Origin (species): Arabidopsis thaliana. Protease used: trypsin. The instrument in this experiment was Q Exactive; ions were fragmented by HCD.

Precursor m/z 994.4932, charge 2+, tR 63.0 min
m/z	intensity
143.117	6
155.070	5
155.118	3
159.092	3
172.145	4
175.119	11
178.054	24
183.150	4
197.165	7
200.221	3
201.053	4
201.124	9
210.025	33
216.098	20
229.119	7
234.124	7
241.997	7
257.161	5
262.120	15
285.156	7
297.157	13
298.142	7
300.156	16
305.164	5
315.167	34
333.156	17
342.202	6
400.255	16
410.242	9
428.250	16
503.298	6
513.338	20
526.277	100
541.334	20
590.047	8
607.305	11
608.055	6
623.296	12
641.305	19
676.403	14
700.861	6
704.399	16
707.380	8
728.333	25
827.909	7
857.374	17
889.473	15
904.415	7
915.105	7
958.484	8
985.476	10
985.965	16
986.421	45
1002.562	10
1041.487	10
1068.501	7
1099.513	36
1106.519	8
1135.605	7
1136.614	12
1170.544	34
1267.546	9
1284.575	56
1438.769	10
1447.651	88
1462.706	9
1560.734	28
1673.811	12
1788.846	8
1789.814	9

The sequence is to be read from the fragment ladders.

The neutral mass is 1986.972 Da for the 2+ precursor at m/z 994.4932.

y ladder as read from the C-terminus, with water plus a proton (19.018) as the base:
y1 175.119: +156.101 = R
y? 526.277: +351.158 = an unassigned stretch
y? 641.305: +115.028 = maybe D
y? 728.333: +87.028 = S
y? 857.374: +129.041 = E
y? 986.421: +129.047 = E
y? 1099.513: +113.092 = L/I
y? 1170.544: +71.031 = A
y? 1284.575: +114.031 = N
y? 1447.651: +163.076 = Y
y? 1560.734: +113.083 = L/I
y? 1673.811: +113.077 = L/I
y? 1788.846: +115.035 = D
From the final y ion to the full peptide (MH+): 199.13 = a gap consistent with A + K

b ladder, starting at 1.007 for a proton, read from the N-terminus:
b? 315.167: +314.160 = a gap consistent with K + W
b? 428.250: +113.083 = L/I
b? 541.334: +113.084 = L/I
b? 704.399: +163.065 = Y
b? 889.473: +185.074 = a gap consistent with A + N, or G + Q
b? 1002.562: +113.089 = L/I
b? 1462.706: +460.144 = an unassigned stretch

That gives [199.13 Da]DLLYNALEES[115.028 Da][351.158 Da]R; these steps do not settle the rest. Read L as L or I.

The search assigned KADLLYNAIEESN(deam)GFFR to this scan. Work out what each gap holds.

- KA: calculated 199.132, observed 199.13
- N(deam): calculated 115.027, observed 115.028
- GFF: calculated 351.158, observed 351.158
Its calculated mass is 1986.969 Da, and the precursor gives 1986.972.

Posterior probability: 99%
Fragment assignments: y4 (526.277), y12 (1447.651), y11 (1284.575), y8 (986.421), y9 (1099.513), y10 (1170.544), b3 (315.167), y13 (1560.734), y6 (728.333), a5 (513.338), b5 (541.334), y5 (641.305), y7 (857.374), b6 (704.399), internal ADL (300.156), b4 (428.250), a4 (400.255), b8 (889.473), a6 (676.403), b3-H2O (297.157), y14 (1673.811), y1 (175.119), precursor-H2O++ (985.476), b9 (1002.562), b13 (1462.706), b4-H2O (410.242), y11-NH3 (1267.546), internal DL-CO (201.124), y15 (1788.846), b3-NH3 (298.142), internal DL (229.119), internal DLL (342.202), y2-NH3 (305.164), a2 (172.145)